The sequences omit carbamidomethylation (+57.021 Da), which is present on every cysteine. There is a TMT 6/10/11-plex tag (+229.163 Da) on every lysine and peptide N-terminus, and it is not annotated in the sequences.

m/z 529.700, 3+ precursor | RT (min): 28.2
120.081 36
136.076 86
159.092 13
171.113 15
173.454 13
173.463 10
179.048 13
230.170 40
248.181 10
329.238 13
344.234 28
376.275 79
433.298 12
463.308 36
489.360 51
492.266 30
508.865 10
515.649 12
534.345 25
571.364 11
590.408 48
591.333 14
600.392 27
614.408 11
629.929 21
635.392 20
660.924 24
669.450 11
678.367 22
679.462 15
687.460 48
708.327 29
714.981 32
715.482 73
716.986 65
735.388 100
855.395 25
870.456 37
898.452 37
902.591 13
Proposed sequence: VLEILGKK (0.90)
PTMs: only the fixed ones | Formula: C66[13C]12H138N13[15N]3O17 | Explained intensity: 14% | Bonds covered: 3 of 7 | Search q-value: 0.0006 | Protein: Nicotinamide phosphoribosyltransferase (NAMPT, P43490) | Neutral mass: 1586.078 Da
Ion assignments: 230.170 [intact tag]; 329.238 [b1]; 376.275 [y1]; 508.865 [y5 2+]; 571.364 [b3]; 629.929 [y7 2+]

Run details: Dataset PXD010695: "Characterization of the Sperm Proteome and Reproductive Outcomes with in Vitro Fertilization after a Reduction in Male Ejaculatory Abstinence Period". The sample derives from Homo sapiens. Sperm proteins digested with trypsin; label-free LC-MS/MS proteomics and analysis of lysine modifications (trimethyl, butyryl, propionyl, malonyl). Experimental condition: material: sperm from semen; clinical group: normal. The proteins were cleaved with trypsin. Precursors were fragmented using HCD; instrument: Orbitrap Fusion.